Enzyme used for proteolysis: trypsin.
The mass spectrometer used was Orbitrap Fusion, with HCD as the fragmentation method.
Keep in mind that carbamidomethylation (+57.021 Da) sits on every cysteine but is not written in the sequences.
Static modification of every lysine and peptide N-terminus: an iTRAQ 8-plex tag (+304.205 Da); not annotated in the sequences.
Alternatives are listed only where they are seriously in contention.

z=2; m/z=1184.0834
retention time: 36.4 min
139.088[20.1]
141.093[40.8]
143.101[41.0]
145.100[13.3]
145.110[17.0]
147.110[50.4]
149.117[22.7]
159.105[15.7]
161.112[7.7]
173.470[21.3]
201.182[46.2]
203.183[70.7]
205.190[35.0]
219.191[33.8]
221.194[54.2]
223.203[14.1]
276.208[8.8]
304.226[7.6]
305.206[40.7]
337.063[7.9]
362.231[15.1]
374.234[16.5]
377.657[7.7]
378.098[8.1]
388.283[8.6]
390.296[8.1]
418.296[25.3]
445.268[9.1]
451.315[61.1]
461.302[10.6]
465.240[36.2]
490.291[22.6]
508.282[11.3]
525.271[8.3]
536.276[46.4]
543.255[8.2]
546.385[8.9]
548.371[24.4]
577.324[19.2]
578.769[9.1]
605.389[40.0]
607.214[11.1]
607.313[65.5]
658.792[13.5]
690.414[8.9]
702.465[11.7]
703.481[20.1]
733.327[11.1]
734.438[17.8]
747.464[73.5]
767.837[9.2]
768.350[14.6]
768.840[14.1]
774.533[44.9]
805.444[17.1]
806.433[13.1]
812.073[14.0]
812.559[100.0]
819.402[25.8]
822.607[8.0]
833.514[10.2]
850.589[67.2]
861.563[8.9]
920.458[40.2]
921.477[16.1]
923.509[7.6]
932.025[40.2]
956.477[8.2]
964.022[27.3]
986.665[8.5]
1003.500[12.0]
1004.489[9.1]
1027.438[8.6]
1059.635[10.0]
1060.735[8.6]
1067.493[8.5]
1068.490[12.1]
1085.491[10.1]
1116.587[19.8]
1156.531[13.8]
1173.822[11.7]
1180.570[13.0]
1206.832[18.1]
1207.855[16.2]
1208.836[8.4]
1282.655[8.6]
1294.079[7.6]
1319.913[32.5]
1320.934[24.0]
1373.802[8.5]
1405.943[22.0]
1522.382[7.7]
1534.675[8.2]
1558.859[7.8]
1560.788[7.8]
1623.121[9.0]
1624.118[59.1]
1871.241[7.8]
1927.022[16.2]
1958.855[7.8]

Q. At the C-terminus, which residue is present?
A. K, lysine.

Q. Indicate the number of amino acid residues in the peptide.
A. 16 residues in total.

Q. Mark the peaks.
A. y1 +K (451.32), y2 +P (548.37), y3 +G (605.39), y4 +E (734.44), y5 +V (833.51), y9 (1282.66), b1 +C (465.24), b2 +A (536.28), b3 +A (607.31), b5 +PD (819.40), b7 +HE (1085.49), b8 +A (1156.53), b8++ (578.77), b9++ +C (658.79), b11 +FA (1534.68), b11++ (767.84), b7-H2O (1067.49), a2 (508.28)

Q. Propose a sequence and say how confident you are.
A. CAAPDHEACFAVEGPK
Confidence: 0.99